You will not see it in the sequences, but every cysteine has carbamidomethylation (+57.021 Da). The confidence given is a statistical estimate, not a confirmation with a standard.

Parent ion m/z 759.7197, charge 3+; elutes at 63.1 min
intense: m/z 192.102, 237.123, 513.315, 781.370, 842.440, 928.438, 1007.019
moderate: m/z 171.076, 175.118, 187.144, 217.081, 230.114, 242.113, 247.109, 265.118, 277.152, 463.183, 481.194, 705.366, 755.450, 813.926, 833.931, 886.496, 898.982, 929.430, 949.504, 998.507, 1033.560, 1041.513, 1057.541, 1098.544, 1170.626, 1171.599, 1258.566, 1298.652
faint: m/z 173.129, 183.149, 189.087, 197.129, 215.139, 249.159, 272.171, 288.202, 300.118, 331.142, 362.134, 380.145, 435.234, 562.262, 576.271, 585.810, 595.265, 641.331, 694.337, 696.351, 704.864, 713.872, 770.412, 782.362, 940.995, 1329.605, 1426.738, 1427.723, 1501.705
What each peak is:
m/z 175.118: y1
m/z 513.315: y4
m/z 755.450: y5
m/z 886.496: y6
m/z 1033.560: y7
m/z 1170.626: y8
m/z 585.810: y8^2
m/z 1426.738: y10
m/z 713.872: y10^2
m/z 770.412: y11^2
m/z 813.926: y12^2
m/z 842.440: y13^2
m/z 898.982: y14^2
m/z 949.504: y15^2
m/z 1007.019: y16^2
m/z 1057.541: y17^2
m/z 265.118: b2
m/z 380.145: b3
m/z 481.194: b4
m/z 435.234: y6-NH3^2
m/z 641.331: y9-NH3^2
m/z 705.366: y10-NH3^2
m/z 833.931: y13-NH3^2
m/z 940.995: y15-NH3^2
m/z 998.507: y16-NH3^2
m/z 247.109: b2-H2O
m/z 362.134: b3-H2O
m/z 463.183: b4-H2O
m/z 576.271: b5-H2O
m/z 237.123: a2
m/z 187.144: internal TL-CO
m/z 189.087: internal TD-CO
m/z 197.129: internal TL-H2O
m/z 215.139: internal TL
m/z 217.081: internal TD
Top candidate: YTDTLGSIQQHFMK[GG]PLQR (prob. 99%)
Formula: C100H157N29O30S | Theoretical neutral mass: 2276.1372 Da | Precursor mass error: +0.0 ppm | Bond coverage: 14 of 17 | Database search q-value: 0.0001 | Species: Mus musculus

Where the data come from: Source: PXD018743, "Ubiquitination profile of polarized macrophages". The material is from Mus musculus. Recorded for this sample: material: macrophages; treatment: interleukin-4; extract: K-ε-GG ubiquitin remnant peptide enrichment. Enzyme: trypsin. Instrument and fragmentation method: Q Exactive, HCD.